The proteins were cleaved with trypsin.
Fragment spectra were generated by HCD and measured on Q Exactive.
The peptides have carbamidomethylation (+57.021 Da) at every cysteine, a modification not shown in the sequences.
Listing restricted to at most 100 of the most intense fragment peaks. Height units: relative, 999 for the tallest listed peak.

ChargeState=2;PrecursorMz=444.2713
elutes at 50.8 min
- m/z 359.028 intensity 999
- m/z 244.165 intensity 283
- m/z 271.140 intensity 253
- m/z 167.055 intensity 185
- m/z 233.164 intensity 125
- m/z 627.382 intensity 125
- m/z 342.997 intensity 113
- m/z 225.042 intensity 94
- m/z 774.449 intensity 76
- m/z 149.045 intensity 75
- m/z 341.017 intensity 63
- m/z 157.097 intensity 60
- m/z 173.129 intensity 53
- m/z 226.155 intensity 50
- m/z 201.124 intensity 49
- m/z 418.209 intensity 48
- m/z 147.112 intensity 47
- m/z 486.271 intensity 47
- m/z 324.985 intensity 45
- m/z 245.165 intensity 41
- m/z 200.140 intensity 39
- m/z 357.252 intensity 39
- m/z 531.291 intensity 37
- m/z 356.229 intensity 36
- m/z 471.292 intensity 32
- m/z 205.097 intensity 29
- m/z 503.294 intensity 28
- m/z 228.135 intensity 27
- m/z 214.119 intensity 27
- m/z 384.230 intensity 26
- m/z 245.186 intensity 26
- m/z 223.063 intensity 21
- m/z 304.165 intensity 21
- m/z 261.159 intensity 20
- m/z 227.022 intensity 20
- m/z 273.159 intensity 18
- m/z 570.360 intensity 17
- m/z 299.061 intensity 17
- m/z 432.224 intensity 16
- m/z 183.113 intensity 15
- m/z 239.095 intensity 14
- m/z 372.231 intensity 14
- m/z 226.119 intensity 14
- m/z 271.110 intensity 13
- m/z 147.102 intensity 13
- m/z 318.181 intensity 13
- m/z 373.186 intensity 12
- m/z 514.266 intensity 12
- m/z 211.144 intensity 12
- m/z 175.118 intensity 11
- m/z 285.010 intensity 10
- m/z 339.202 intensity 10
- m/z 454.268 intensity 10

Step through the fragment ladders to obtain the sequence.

The neutral mass of the precursor (m/z 444.2713, 2+) is 886.528 Da.

Start at 19.018 (water plus a proton) and follow the y series from the C-terminus:
y1 147.112: +128.094 = K
y2 244.165: +97.053 = P
y3 357.252: +113.087 = L/I
y4 471.292: +114.040 = N
y5 570.360: +99.068 = V
y6 627.382: +57.022 = G
y7 774.449: +147.067 = F
Last y ion to whole peptide (MH+): 113.09 = L/I

b-ion series, N-terminus onward, starting at 1.007 (a proton):
b2 261.159: +260.152 = a gap that may be F + L/I (this step gives no order)
b3 318.181: +57.022 = G
b5 531.291: +213.110 = a gap that may be G + R, or N + V (this step gives no order)
Gap between the last b ion and the whole peptide (MH+, less water): 338.23 = a stretch that the mass alone does not identify

Spectrum assigned to IFGVNLPK (calc. 886.528 Da). Caveat: nothing in these steps tells L from I.

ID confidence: 99%
Explained peaks: 147.112 is y1 | 244.165 is y2 | 357.252 is y3 | 471.292 is y4 | 570.360 is y5 | 627.382 is y6 | 774.449 is y7 | 261.159 is b2 | 318.181 is b3 | 531.291 is b5 | 226.155 is y2-H2O | 454.268 is y4-NH3 | 514.266 is b5-NH3 | 233.164 is a2 | 503.294 is a5 | 271.140 is int(GVN) | 304.165 is int(FGV) | 418.209 is int(FGVN)